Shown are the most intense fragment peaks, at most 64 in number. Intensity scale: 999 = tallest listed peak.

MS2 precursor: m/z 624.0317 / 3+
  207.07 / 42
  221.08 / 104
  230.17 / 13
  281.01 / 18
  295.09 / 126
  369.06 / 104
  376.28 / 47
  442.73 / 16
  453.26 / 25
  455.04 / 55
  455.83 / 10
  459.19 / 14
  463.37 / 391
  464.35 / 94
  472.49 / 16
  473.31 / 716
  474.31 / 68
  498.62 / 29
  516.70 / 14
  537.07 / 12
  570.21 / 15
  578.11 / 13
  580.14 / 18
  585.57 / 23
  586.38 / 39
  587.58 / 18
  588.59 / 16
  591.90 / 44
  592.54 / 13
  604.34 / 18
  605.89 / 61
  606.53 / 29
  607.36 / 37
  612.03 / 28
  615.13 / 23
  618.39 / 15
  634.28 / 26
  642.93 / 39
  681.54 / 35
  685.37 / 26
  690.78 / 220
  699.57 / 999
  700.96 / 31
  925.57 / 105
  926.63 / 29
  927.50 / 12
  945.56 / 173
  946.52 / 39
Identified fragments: 376.28 = y1 +K[TMT6plex], 473.31 = y2 +P, 586.38 = y3 +I, 925.57 = y6 +PQN, 463.37 = y6(2+), 945.56 = b8, 642.93 = b11(2+) +PQN, 699.57 = b12(2+) +I, 690.78 = b12-H2O(2+) or b12-NH3(2+), 474.31 = y2 isotope, 587.58 = y3 isotope, 926.63 = y6 isotope, 946.52 = b8 isotope
Assignment: K[TMT6plex]PASSSSAPQNIPK[TMT6plex] - highly likely, 85%
PTMs: a TMT 6/10/11-plex tag on K1 and a TMT 6/10/11-plex tag on K14
Theoretical neutral mass: 1869.0726 Da
Matched intensity: 71%
Bonds covered: 4 of 13
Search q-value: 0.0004
Protein's organism: Homo sapiens
Residues the ladder does not order: K1-A8, P9-N11

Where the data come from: Organism: Homo sapiens. The sample: strain: SH-SY5Y; material: cell lysate; extract: streptavidin enrichment of probe-labelled proteins. Proteins were digested with trypsin. The instrument was Orbitrap Fusion Lumos, and the fragmentation method was CID. Fragments were measured at unit resolution, so match them within 0.5 m/z.